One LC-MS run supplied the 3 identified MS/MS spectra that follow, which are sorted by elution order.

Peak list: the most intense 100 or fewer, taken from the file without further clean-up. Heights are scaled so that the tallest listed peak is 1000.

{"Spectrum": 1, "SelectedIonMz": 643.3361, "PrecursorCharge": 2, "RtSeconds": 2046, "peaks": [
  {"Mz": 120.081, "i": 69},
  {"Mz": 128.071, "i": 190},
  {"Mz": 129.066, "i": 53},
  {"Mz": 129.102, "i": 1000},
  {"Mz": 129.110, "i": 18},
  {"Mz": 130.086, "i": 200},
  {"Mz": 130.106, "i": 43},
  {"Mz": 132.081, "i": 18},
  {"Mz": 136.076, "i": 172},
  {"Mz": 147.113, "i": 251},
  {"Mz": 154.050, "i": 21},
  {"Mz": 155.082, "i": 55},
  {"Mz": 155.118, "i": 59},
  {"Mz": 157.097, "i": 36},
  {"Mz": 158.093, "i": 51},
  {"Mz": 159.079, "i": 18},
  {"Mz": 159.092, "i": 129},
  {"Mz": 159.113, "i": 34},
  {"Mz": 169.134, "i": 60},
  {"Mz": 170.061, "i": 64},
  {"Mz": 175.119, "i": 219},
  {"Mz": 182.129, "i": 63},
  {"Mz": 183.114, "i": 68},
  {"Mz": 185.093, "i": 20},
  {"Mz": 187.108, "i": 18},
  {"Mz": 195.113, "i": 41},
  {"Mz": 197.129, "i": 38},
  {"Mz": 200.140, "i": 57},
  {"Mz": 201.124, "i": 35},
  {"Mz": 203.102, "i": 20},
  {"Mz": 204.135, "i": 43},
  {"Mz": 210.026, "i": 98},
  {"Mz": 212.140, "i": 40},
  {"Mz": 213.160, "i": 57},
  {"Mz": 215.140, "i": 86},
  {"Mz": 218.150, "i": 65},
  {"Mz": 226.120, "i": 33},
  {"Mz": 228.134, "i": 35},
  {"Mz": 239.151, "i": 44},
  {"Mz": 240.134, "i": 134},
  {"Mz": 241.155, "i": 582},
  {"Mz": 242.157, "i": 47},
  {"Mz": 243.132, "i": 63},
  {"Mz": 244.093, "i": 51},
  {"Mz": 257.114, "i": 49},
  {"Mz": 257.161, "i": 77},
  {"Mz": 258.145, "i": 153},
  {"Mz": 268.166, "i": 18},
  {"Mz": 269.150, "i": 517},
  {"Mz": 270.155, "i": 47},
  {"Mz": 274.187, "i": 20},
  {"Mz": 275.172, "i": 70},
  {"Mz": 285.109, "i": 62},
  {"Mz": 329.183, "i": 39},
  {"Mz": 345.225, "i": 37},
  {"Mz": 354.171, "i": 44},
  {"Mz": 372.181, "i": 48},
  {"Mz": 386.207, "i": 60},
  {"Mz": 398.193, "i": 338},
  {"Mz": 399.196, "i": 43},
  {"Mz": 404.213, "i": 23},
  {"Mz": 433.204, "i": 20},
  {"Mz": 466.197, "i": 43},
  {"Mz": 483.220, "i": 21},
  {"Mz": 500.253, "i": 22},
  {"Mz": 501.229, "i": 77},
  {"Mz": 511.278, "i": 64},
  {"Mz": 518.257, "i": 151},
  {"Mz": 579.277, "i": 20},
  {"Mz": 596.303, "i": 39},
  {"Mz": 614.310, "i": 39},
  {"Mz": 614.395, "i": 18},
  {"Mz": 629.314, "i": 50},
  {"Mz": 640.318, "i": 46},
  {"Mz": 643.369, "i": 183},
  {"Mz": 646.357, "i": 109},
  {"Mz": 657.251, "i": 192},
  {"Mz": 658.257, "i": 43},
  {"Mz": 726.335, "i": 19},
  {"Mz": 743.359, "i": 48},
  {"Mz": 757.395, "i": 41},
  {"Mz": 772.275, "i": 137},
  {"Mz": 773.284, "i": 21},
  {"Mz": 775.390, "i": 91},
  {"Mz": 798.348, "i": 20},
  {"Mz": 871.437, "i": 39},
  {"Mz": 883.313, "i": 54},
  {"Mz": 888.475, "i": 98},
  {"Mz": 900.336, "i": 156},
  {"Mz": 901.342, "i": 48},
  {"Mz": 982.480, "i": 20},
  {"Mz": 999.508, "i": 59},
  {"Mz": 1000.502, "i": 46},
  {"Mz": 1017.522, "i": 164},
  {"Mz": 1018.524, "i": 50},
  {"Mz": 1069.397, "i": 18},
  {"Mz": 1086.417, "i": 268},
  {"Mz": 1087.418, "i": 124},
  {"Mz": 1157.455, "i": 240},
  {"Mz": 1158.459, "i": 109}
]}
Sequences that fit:
1. [Delta:H(2)C(2)]-IEELEKNEQK (high, 90%)
Fragment annotation: 129.102 y(1)-H2O, 130.086 y(1)-NH3, 130.106 y(1)-H2O 13C, 147.113 y(1), 241.155 a(2), 242.157 a(2) 13C, 257.161 y(2)-H2O, 258.145 y(2)-NH3, 269.150 b(2), 270.155 b(2) 13C, 275.172 y(2), 386.207 y(3)-H2O, 398.193 b(3), 399.196 b(3) 13C, 404.213 y(3), 500.253 y(4)-H2O, 501.229 y(4)-NH3, 511.278 b(4), 518.257 y(4), 640.318 b(5), 646.357 y(5), 757.395 y(6)-H2O, 775.390 y(6), 888.475 y(7), 999.508 y(8)-H2O, 1017.522 y(8), 1018.524 y(8) 13C

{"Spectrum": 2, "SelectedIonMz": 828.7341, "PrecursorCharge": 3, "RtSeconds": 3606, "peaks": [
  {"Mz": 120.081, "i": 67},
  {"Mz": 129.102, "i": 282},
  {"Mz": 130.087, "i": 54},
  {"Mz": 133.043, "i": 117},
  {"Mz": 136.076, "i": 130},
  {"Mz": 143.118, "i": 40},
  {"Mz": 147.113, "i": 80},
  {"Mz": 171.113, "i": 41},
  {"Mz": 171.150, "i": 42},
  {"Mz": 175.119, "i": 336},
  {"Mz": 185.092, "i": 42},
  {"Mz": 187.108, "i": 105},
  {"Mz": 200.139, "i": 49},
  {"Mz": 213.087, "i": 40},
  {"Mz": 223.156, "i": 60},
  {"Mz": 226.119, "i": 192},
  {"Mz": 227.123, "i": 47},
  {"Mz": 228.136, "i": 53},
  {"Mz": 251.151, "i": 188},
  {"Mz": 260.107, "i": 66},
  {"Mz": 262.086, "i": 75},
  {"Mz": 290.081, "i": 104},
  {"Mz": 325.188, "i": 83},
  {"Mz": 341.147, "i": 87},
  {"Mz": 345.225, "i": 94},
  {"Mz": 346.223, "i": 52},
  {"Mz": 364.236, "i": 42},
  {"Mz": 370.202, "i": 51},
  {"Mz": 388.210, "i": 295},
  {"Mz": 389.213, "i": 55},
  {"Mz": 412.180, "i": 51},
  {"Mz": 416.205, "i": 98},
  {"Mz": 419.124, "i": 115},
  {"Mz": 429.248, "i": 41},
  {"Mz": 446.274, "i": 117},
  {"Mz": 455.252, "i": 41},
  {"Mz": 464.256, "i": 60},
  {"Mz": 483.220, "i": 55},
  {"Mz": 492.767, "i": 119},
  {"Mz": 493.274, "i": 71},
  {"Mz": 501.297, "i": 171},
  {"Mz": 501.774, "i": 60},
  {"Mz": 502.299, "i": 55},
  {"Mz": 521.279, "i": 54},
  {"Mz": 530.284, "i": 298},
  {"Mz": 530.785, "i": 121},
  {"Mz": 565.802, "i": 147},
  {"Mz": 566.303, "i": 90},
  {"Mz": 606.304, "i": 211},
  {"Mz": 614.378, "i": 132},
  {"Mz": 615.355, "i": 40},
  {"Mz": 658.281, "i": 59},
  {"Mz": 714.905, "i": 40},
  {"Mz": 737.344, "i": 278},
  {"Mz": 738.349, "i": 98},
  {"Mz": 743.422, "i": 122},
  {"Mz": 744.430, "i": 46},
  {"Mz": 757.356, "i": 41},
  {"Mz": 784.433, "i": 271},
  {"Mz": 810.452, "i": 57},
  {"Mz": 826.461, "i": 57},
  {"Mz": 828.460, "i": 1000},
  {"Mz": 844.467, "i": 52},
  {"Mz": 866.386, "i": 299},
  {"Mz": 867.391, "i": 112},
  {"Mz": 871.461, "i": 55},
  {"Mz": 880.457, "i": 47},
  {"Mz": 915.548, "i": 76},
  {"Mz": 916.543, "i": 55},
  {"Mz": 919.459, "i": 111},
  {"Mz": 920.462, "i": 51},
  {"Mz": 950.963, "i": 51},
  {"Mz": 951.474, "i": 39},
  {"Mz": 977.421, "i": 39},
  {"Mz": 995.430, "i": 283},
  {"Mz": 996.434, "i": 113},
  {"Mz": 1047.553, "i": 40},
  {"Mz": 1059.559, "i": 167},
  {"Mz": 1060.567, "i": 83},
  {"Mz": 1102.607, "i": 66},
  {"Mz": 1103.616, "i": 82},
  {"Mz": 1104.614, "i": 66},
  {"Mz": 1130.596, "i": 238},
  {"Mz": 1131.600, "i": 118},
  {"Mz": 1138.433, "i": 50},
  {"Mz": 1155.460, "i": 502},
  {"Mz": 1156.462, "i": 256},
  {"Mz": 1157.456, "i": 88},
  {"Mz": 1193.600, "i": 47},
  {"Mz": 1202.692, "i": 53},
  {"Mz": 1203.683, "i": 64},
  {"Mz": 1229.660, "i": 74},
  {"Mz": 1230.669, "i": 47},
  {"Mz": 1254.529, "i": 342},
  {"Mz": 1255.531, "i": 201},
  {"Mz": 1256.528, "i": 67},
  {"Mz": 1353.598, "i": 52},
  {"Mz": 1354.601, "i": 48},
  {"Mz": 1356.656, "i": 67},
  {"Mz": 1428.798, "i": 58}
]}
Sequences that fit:
1. IHHIIETTGGAVVC[Carbamidomethyl]EEMC[Carbamidomethyl]TGIR with an M+1 precursor (very high, 99%)
Fragment annotation: 133.043 Imm-C(cam), 143.118 internal-AV-CO, 171.113 internal-AV, 175.119 y(1), 223.156 a(2), 228.136 internal-GAV, 251.151 b(2), 260.107 internal-VC[Carbamidomethyl], 262.086 internal-C[Carbamidomethyl]T, 290.081 internal-C[Carbamidomethyl]E, 345.225 y(3), 364.236 internal-HII, 370.202 b(3)-H2O, 388.210 b(3), 389.213 b(3) 13C, 419.124 internal-C[Carbamidomethyl]EE, 429.248 y(4)-NH3, 446.274 y(4), 464.256 b(8)-H2O(2+), 492.767 b(9)-H2O(2+), 493.274 internal-HIIE, 501.297 b(4), 501.774 b(9)(2+), 502.299 b(4) 13C, 521.279 b(10)-H2O(2+), 530.284 b(10)(2+), 530.785 b(10)(2+) 13C, 565.802 b(11)(2+), 566.303 b(11)(2+) 13C, 606.304 y(5), 614.378 b(5), 737.344 y(6), 738.349 y(6) 13C, 743.422 b(6), 744.430 b(6) 13C, 826.461 b(7)-H2O, 844.467 b(7), 866.386 y(7), 867.391 y(7) 13C, 977.421 y(8)-H2O, 995.430 y(8), 996.434 y(8) 13C, 1059.559 b(10), 1060.567 b(10) 13C, 1102.607 a(11), 1103.616 a(11) 13C, 1104.614 a(11) 13C2, 1130.596 b(11), 1131.600 b(11) 13C, 1138.433 y(9)-NH3, 1155.460 y(9), 1156.462 y(9) 13C, 1157.456 y(9) 13C2, 1229.660 b(12), 1230.669 b(12) 13C, 1254.529 y(10), 1255.531 y(10) 13C, 1256.528 y(10) 13C2, 1353.598 y(11), 1354.601 y(11) 13C

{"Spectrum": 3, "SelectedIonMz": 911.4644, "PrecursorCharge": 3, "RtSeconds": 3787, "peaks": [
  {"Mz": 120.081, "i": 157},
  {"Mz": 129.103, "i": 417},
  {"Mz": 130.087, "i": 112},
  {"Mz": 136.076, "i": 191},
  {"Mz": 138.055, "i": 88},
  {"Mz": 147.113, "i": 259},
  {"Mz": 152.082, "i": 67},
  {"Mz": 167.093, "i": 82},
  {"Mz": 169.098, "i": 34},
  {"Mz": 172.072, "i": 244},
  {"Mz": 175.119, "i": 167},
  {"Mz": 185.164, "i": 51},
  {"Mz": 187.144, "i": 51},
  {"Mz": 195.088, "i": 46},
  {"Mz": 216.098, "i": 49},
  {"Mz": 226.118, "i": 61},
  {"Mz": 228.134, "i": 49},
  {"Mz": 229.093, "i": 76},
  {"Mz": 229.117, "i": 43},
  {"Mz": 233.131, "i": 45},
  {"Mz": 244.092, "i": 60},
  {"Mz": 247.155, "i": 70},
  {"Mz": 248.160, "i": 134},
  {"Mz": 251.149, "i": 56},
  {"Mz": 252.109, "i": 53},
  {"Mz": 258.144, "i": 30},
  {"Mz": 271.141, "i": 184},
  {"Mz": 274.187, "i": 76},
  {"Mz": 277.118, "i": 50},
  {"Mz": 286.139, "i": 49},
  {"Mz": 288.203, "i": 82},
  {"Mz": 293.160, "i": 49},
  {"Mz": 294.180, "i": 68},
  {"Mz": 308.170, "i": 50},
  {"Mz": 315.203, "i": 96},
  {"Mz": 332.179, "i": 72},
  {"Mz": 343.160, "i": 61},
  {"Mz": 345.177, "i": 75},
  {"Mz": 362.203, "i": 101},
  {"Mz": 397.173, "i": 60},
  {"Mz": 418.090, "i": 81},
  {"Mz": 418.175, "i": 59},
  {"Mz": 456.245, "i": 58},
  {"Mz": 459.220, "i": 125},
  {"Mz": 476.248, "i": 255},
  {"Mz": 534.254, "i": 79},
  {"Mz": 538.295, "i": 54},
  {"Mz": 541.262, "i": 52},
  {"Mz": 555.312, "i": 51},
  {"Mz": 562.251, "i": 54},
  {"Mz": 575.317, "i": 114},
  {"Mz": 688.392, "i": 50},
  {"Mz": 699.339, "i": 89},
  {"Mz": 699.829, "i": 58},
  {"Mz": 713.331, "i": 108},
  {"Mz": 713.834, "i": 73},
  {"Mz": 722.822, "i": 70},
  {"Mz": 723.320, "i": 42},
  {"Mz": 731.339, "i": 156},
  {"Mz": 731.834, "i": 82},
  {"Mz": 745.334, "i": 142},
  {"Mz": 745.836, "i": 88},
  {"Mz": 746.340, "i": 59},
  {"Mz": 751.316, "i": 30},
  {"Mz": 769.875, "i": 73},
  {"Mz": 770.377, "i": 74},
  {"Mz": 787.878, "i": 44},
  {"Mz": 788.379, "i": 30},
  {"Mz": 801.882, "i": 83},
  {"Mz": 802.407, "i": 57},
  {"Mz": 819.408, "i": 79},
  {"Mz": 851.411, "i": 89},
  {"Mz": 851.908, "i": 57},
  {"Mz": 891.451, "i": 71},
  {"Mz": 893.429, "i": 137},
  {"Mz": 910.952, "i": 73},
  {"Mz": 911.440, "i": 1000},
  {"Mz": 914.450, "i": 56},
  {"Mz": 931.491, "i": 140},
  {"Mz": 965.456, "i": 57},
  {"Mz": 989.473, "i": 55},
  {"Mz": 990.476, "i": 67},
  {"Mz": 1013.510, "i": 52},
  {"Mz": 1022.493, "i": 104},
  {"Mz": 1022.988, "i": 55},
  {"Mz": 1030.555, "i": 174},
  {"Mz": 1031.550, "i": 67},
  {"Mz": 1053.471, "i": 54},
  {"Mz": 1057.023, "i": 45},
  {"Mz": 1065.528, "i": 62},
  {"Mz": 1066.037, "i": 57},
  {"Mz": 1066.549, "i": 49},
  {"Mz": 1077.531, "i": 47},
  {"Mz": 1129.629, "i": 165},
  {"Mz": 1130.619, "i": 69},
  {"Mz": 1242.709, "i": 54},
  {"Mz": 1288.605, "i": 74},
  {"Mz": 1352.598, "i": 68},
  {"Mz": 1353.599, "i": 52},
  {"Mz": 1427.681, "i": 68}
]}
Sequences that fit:
1. GNVM[Oxidation]LAHNAENQGHLVVENIVNNTK with an M+1 precursor (very high, 99%)
Fragment annotation: 129.103 y(1)-H2O, 130.087 y(1)-NH3, 147.113 y(1), 172.072 b(2), 248.160 y(2), 271.141 b(3), 308.170 internal-GHL, 343.160 internal-VEN, 345.177 y(3)-NH3, 362.203 y(3), 418.175 b(4), 456.245 internal-VENI, 459.220 y(4)-NH3, 476.248 y(4), 575.317 y(5), 688.392 y(6), 745.334 b(14)(2+), 745.836 b(14)(2+) 13C, 746.340 b(14)(2+) 13C2, 801.882 b(15)(2+), 851.411 b(16)(2+), 851.908 b(16)(2+) 13C, 914.450 y(8)-NH3, 931.491 y(8), 965.456 b(18)(2+), 1022.493 b(19)(2+), 1022.988 b(19)(2+) 13C, 1030.555 y(9), 1031.550 y(9) 13C, 1053.471 b(10), 1057.023 y(19)-NH3(2+), 1065.528 y(19)(2+), 1066.037 y(19)(2+) 13C, 1129.629 y(10), 1242.709 y(11), 1288.605 b(13)-CH4SO, 1352.598 b(13), 1353.599 b(13) 13C

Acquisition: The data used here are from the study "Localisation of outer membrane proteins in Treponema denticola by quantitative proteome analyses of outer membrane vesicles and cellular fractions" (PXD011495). The sample is from Treponema denticola ATCC 35405. SDS-PAGE for 6 min, in-gel trypsin digestion, Orbitrap (Q Exactive) LC-MS/MS, label-free quantification with MaxQuant. Sample details: strain: ATCC 35405. Protein digestion was performed with trypsin. Spectra were acquired by HCD fragmentation; the instrument was Q Exactive.